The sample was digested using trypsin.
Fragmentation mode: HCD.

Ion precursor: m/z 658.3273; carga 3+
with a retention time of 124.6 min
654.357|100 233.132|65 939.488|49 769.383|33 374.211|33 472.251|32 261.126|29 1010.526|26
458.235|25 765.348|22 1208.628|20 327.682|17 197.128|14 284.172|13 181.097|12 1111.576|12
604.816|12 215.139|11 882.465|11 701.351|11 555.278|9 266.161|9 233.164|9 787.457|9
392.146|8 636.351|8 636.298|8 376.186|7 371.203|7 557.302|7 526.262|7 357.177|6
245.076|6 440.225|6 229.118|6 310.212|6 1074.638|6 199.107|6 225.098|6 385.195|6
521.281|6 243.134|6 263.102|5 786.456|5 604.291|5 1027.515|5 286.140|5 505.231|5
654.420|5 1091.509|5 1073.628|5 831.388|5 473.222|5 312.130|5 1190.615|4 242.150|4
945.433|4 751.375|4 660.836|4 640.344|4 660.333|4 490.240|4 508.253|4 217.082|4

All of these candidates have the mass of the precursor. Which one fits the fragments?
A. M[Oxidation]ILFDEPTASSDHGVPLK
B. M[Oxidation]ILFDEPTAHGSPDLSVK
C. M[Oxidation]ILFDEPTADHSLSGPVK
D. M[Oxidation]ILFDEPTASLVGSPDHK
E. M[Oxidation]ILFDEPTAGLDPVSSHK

Choose E, M[Oxidation]ILFDEPTAGLDPVSSHK.

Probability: 99%
Assignments: internal PT-18 181.097; b2-64 197.128; internal PT 199.107; internal DE-28 217.082; internal SH 225.098; internal LD 229.118; a2 233.132; internal AGL 242.150; internal DE 245.076; b2 261.126; internal FD 263.102; y2-18 266.161; y2 284.172; internal GLD 286.140; b3-64 310.212; internal SSH 312.130; y6^2+ 327.682; internal AGLD 357.177; y3 371.203; b3 374.211; y7-18^2+ 376.186; y7^2+ 385.195; internal FDE 392.146; y4-18 440.225; y4 458.235; internal LFDE 505.231; internal PVSSH 508.253; b4 521.281; internal PTAGLD 555.278; y5 557.302; y12^2+ 604.816; y6-18 636.351; y6 654.357; y13-18^2+ 660.333; y13-18^2+ M+1 660.836; b6-64 701.351; y7-18 751.375; b6 765.348; y7 769.383; y8 882.465; y9 939.488; b8-18 945.433; y10 1010.526; b10-64 1027.515; b10 1091.509; y11 1111.576; y12-18 1190.615; y12 1208.628